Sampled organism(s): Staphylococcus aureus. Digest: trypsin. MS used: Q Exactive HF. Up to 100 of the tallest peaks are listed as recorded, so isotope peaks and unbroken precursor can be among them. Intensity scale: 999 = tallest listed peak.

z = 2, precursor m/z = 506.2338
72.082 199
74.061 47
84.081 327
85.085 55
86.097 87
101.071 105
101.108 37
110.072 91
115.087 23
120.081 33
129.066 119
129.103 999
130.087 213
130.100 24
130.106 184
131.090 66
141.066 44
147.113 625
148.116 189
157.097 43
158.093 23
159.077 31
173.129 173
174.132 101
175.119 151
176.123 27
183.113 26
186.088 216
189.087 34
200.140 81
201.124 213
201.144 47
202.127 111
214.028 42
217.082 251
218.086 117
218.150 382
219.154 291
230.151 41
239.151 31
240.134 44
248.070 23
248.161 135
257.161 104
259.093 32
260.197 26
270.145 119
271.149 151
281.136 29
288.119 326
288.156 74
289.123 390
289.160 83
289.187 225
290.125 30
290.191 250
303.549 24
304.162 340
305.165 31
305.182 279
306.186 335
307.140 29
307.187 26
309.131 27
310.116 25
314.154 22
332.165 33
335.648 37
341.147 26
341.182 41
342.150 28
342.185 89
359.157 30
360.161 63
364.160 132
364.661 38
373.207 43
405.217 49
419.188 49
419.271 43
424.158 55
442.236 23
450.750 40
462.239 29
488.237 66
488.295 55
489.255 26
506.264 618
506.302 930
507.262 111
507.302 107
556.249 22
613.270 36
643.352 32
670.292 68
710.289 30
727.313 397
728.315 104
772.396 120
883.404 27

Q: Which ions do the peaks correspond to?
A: 175.119 is y1 | 304.162 is y2 | 419.188 is y3 | 556.249 is y4 | 613.270 is y5 | 307.140 is y5 2+ | 670.292 is y6 | 335.648 is y6 2+ | 727.313 is y7 | 364.160 is y7 2+ | 883.404 is y9 | 129.066 is b2 | 186.088 is b3 | 710.289 is y7-NH3 | 101.071 is a2 | 158.093 is a3 | 309.131 is internal GGGH | 310.116 is internal GHD | 72.082 is imm. V | 110.072 is imm. H | 176.123 is y1 M+1 | 305.165 is y2 M+1 | 364.661 is y7 2+ M+1 | 728.315 is y7 M+1

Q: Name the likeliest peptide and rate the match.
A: {"GAGVGGGHDER": 0.99}

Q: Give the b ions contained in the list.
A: b2 and b3.

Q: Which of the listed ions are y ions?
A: y1, y2, y3, y4, y5, y6, y7 and y9.

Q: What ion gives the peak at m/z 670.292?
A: At m/z 670.292: y6, corresponding to the last 6 residues (GGHDER), charge 1+.

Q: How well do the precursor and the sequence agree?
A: The computed m/z is 506.2338; the error is therefore +0.1 ppm.